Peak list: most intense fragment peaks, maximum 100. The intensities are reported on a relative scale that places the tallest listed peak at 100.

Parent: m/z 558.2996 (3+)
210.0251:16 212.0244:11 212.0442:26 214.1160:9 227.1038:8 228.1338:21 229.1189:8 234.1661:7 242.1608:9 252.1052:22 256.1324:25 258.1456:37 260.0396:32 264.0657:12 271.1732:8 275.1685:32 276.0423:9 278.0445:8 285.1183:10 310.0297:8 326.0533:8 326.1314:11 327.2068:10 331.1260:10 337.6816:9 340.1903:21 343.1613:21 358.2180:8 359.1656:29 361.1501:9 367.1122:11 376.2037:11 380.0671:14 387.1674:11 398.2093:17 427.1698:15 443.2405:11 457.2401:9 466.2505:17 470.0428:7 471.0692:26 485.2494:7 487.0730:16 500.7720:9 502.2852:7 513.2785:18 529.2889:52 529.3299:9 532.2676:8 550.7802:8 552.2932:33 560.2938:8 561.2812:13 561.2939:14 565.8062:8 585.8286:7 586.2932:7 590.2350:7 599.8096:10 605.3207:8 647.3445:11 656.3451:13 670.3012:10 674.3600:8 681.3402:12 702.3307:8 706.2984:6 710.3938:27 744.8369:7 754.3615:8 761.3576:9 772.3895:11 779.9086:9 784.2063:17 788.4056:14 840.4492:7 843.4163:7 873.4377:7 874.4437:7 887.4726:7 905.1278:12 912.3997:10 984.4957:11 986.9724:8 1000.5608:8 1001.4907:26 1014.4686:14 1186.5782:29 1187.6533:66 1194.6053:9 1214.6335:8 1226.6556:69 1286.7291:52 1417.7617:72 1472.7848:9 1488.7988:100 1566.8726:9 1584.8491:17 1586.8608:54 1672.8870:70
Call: SPAMVGDRIVC[Carbamidomethyl]VIQK
Match confidence: 98%
PTMs: carbamidomethylation on C11
Monoisotopic mass: 1671.8800 Da
Intensity explained: 36%
Cleavages seen: 8 of 14
Taxon: Saccharomyces cerevisiae
Precursor neutral mass: 1671.877 Da
Residues the ladder does not order: G6-V10, V12-I13, Q14-K15
Peaks accounted for: 228.1338 = a_3, 256.1324 = b_3, 258.1456 = y_2-17, 275.1685 = y_2, 387.1674 = b_4, 529.2889 = y_14^3, 552.2932 = precursor-18^3, 585.8286 = y_10-17^2, 647.3445 = y_5, 1186.5782 = b_11, 1187.6533 = y_10, 1286.7291 = y_11, 1417.7617 = y_12, 1488.7988 = y_13, 1672.8870 = precursor

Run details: The sample is from Saccharomyces cerevisiae. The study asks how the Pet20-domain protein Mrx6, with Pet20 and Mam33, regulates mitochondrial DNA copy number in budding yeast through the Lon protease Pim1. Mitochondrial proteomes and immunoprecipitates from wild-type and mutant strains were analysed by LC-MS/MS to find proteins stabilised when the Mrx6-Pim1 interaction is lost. Conditions of this sample: material: mitochondria. Digestion was done with trypsin. The experiment used impact II as its mass spectrometer. Fragment peaks have been charge-reduced to 1+ wherever their charge could be determined.